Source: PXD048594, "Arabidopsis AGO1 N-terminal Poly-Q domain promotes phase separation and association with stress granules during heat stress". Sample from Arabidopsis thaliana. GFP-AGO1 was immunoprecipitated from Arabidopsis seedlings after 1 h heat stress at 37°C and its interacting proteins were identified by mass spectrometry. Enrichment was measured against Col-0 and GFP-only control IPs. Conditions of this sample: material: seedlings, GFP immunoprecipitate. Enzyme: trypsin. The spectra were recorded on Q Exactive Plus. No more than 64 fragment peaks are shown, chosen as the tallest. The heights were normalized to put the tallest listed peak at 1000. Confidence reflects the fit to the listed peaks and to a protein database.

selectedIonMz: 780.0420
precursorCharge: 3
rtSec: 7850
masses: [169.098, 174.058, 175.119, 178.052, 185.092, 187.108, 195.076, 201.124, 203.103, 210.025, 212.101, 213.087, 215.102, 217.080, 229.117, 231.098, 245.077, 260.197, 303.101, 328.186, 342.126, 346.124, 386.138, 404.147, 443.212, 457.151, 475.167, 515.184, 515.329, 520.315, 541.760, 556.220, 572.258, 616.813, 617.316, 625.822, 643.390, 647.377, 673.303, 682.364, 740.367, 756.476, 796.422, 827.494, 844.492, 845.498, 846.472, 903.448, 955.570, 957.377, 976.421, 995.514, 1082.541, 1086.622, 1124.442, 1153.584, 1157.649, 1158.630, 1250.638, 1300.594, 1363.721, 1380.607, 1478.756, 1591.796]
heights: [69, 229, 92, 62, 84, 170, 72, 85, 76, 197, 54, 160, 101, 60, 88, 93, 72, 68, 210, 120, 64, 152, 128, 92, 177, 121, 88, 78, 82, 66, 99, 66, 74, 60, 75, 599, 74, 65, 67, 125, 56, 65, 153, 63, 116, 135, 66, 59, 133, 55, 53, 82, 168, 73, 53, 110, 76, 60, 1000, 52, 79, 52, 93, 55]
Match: (+42.01)-METEDVLDIPASSNFGSEVKK
Confidence: very high
Alternative assignments: none in contention
Theoretical neutral mass: 2337.1046 Da
Mass error: -0.2 ppm
Matched intensity: 65%
Backbone bonds with an ion: 11 of 20
Measured neutral mass: 2337.104 Da
Residues whose order the peaks leave open: E4-V6, S13-F15, G16-K21
Fragment matches: 1250.64: y12+ | 625.82: y12++ | 174.06: b1+ | 303.10: b2+ | 443.21: internal DVLD | 187.11: internal DV-CO | 1082.54: y10+ | 213.09: internal ET-H2O | 796.42: y15++ | 346.12: internal TED | 386.14: b3-H2O+ | 682.36: y13++ | 328.19: internal DVL | 1153.58: y11+ | 215.10: internal DV | 1478.76: y14+ | 231.10: internal ET | 404.15: b3+ | 229.12: internal LD | 475.17: internal ETED | 201.12: internal LD-CO | 995.51: y9+ | 1363.72: y13+ | 515.18: b4-H2O+ | 203.10: internal ET-CO | 617.32: y12-H2O++ iso1 | 245.08: internal ED | 169.10: internal PA | 647.38: y6+ | 217.08: internal SE | 616.81: y12-H2O++